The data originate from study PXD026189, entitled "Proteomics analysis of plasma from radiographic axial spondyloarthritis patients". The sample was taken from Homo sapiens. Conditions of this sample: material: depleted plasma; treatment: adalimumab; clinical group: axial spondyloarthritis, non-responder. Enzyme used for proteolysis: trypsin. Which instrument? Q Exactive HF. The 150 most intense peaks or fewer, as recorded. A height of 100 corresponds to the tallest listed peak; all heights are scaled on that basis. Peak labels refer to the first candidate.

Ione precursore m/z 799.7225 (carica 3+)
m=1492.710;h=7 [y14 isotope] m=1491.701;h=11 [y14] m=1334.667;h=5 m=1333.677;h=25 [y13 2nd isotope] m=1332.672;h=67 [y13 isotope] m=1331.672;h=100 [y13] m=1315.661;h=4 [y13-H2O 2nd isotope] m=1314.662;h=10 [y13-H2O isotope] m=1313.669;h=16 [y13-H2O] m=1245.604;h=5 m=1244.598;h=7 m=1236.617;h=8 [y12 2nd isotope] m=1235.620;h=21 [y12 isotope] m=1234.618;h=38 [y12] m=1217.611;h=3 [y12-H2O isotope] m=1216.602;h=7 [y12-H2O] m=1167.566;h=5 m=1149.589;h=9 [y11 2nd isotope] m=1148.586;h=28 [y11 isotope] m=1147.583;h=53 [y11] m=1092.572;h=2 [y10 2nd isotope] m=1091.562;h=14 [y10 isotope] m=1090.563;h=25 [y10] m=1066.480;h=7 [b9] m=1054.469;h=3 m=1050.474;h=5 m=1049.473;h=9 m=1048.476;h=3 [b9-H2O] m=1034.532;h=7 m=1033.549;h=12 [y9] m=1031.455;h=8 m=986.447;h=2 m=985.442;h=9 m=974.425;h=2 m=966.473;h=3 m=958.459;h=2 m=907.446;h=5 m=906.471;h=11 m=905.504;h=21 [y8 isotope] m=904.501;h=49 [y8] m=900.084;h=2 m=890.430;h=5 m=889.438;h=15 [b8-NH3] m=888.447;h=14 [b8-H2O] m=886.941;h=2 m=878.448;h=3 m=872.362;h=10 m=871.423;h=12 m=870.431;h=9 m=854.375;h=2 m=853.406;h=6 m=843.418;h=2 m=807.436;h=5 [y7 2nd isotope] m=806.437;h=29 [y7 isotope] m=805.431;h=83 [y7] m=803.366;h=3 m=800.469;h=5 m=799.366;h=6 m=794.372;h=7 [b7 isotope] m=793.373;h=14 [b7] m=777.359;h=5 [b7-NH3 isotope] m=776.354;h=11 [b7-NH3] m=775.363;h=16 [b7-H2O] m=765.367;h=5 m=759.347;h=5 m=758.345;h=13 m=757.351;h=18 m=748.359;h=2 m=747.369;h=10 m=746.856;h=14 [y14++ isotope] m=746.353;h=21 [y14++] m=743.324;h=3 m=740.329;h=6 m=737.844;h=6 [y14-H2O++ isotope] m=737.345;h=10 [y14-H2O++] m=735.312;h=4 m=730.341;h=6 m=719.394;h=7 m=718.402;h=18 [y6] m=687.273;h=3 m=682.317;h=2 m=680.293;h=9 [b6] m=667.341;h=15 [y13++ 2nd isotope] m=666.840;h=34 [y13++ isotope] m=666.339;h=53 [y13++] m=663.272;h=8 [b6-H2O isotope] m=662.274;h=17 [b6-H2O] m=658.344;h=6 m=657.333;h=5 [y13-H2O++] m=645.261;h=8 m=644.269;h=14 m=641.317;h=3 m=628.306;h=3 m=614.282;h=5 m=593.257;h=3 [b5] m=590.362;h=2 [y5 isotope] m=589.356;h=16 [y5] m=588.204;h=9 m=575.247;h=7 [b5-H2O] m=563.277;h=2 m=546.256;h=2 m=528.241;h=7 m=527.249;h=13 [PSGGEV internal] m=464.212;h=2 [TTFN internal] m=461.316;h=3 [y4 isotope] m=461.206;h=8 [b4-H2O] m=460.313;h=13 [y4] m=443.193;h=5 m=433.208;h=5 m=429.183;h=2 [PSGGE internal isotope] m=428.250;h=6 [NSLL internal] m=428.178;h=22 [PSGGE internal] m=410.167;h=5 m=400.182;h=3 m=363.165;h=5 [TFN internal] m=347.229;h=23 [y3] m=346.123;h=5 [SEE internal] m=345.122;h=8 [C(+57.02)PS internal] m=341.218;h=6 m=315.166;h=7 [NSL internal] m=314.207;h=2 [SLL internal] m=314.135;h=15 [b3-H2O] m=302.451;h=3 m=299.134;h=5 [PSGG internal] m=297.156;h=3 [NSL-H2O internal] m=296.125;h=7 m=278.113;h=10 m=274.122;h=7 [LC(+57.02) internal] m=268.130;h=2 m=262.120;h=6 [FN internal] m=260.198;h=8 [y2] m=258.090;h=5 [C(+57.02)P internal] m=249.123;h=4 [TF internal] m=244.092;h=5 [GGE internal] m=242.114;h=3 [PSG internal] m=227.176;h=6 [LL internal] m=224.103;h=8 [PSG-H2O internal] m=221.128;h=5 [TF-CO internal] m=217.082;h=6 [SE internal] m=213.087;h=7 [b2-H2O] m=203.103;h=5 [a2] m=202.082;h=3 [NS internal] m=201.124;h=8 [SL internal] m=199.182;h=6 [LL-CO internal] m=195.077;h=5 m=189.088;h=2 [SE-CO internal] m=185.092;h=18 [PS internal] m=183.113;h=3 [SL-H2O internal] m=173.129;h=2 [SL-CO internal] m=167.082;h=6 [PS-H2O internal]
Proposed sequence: ETTFNSLLC(+57.02)PSGGEVSEELSLK
Chance of being right: 0.99
PTMs: carbamidomethylation on C9 | Molecular formula: C102H165N25O39S | Calculated monoisotopic mass: 2396.1417 Da | Share of listed intensity explained: 78% | Bonds covered: 16 of 21 | Protein: Alpha-2-macroglobulin (A2M, P01023) | Protein positions: 913-934 | Neutral mass: 2396.146 Da